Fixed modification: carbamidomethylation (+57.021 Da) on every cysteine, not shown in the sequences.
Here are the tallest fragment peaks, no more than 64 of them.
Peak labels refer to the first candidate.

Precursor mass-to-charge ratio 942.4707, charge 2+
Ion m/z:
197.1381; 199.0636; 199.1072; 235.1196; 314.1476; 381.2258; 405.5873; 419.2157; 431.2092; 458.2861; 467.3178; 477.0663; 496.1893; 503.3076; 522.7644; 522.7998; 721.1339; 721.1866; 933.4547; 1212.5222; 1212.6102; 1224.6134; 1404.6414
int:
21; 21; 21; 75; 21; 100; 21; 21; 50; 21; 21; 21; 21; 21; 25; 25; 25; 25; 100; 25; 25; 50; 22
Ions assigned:
381.2258 y3 +PHK
1224.6134 y12
1404.6414 b14
933.4547 p-H2O++
Assignment: SESEVKAEGTTGDLVPHK (0.60)

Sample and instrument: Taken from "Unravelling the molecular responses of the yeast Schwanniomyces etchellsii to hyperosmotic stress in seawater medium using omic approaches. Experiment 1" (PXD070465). The sample: organism: Schwanniomyces etchellsii; strain: CECT 11406; material: yeast cells. Proteins were proteolysed with trypsin. What were the spectra measured on? TripleTOF 6600+.